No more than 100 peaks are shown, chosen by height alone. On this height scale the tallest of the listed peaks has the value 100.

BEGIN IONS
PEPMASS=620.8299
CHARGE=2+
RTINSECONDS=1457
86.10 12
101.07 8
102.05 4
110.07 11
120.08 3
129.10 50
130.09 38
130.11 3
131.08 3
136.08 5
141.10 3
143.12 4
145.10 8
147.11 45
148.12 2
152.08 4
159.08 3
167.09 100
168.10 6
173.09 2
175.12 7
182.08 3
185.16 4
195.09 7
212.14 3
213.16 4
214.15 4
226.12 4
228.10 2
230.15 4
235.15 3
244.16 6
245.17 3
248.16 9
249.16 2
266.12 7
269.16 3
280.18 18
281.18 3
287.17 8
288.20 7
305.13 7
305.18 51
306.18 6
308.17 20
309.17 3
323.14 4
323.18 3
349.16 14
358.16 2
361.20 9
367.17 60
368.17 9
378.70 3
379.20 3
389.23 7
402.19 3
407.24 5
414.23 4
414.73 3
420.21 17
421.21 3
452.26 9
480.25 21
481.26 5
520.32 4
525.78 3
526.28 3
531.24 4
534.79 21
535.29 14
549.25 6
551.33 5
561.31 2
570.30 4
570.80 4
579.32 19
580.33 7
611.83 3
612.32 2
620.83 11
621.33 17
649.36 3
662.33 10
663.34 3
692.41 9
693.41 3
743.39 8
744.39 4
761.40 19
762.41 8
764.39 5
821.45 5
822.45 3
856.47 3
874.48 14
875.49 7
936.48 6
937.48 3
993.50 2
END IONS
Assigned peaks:
immonium L/I 86.10
immonium E 102.05
immonium H 110.07
y1-H2O 129.10
y1-NH3 130.09
y1-H2O iso1 130.11
int(GT-CO) 131.08
a2 145.10
y1 147.11
y1 iso1 148.12
int(GT) 159.08
b2 173.09
int(IV-CO) 185.16
int(IV) 213.16
y2-H2O 230.15
y2 248.16
y5-H2O^2 266.12
int(H(cam)I-CO) 280.18
int(H(cam)I-CO) iso1 281.18
y3-H2O 287.17
y3 305.18
y3 iso1 306.18
int(H(cam)I) 308.17
int(H(cam)I) iso1 309.17
b3-H2O 349.16
int(LED) 358.16
b3 367.17
b3 iso1 368.17
int(AH(cam)I) 379.20
y4-H2O 402.19
y4 420.21
y4 iso1 421.21
a4 452.26
b4 480.25
b4 iso1 481.26
int(H(cam)IVL) 520.32
y9-H2O^2 525.78
y9-H2O^2 iso1 526.28
y5-H2O 531.24
y9^2 534.79
y9^2 iso1 535.29
y5 549.25
a5 551.33
b5-H2O 561.31
y10^2 570.30
y10^2 iso1 570.80
b5 579.32
b5 iso1 580.33
p-H2O^2 611.83
p-H2O^2 iso1 612.32
p^2 620.83
y6 662.33
y6 iso1 663.34
b6 692.41
b6 iso1 693.41
y7-H2O 743.39
y7-H2O iso1 744.39
y7 761.40
y7 iso1 762.41
b7 821.45
b7 iso1 822.45
y8-H2O 856.47
y8 874.48
y8 iso1 875.49
b8 936.48
b8 iso1 937.48
b9 993.50
Proposed peptide: TAH(cam)IVLEDGTK [probable]
Mods: carbamidomethylation on H3
Calculated monoisotopic mass: 1239.6459 Da
Error: -0.5 ppm
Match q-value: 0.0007
Precursor neutral mass: 1239.645 Da

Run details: The sample: genotype: wild type. Protein digestion was performed with trypsin. Fragmentation mode: HCD.